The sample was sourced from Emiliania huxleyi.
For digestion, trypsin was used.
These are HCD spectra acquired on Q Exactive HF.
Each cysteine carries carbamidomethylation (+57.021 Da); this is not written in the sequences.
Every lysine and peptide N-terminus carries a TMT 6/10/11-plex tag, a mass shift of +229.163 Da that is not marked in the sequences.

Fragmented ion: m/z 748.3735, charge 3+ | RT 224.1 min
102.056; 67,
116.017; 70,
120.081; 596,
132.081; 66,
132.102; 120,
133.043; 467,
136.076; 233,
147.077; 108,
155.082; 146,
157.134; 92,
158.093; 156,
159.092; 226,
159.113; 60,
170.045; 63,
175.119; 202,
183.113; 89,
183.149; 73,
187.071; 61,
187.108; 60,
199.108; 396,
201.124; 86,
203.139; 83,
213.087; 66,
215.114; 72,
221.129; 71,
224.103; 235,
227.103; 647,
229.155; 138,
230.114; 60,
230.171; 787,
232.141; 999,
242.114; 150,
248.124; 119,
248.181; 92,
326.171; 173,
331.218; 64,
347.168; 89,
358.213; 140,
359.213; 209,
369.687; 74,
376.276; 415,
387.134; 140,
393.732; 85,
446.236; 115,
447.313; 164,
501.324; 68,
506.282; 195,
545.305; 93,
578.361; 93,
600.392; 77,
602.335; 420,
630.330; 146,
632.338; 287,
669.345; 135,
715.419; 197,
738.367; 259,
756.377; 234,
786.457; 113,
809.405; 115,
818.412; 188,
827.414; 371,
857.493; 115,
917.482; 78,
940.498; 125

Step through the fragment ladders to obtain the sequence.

Converting the precursor at m/z 748.3735 (3+) to neutral mass gives 2242.099 Da.

y series, read from the C-terminus, starting from water plus a proton (19.018):
y1 175.119: +156.101 = R
y2 232.141: +57.022 = G
y3 347.168: +115.027 = D
y4 446.236: +99.068 = V
y5 545.305: +99.069 = V
y6 632.338: +87.033 = S
y7 818.412: +186.074 = W
y8 917.482: +99.070 = V
Difference between MH+ and the last y ion: 1325.62 = an unassigned stretch

b series, read from the N-terminus, starting from a proton (1.007):
b1 359.213: +358.206 = E with the terminal +229.16
b2 506.282: +147.069 = F
b3 669.345: +163.063 = Y
b4 756.377: +87.032 = S
b5 827.414: +71.037 = A
b6 940.498: +113.084 = L/I

Across the two ladders, b 940.498 to the complement of y 917.482: 386.13 = an unassigned stretch

That gives EFYSAL<386.13>VWSVVDGR; these steps do not settle the rest. I and L are not distinguished.

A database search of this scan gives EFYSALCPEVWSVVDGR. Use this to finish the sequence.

The gap of 386.13 is C[Carbamidomethyl]PE, calculated 386.126.
Whole peptide: calculated 2242.093 Da, measured 2242.099.

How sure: 99%
Peak annotations: 175.12 is y1+; 232.14 is y2+; 347.17 is y3+; 446.24 is y4+; 545.31 is y5+; 632.34 is y6+; 818.41 is y7+; 917.48 is y8+; 359.21 is b1+; 506.28 is b2+; 669.35 is b3+; 756.38 is b4+; 827.41 is b5+; 940.50 is b6+; 158.09 is y1-NH3+; 215.11 is y2-NH3+; 738.37 is b4-H2O+; 809.41 is b5-H2O+; 331.22 is a1+; 159.11 is int(SV-CO); 187.11 is int(SV); 199.11 is int(PE-CO); 227.10 is int(PE); 326.17 is int(PEV); 387.13 is int(CPE); 102.06 is imm. E; 120.08 is imm. F; 133.04 is imm. C(cam); 136.08 is imm. Y; 159.09 is imm. W; 230.17 is intact tag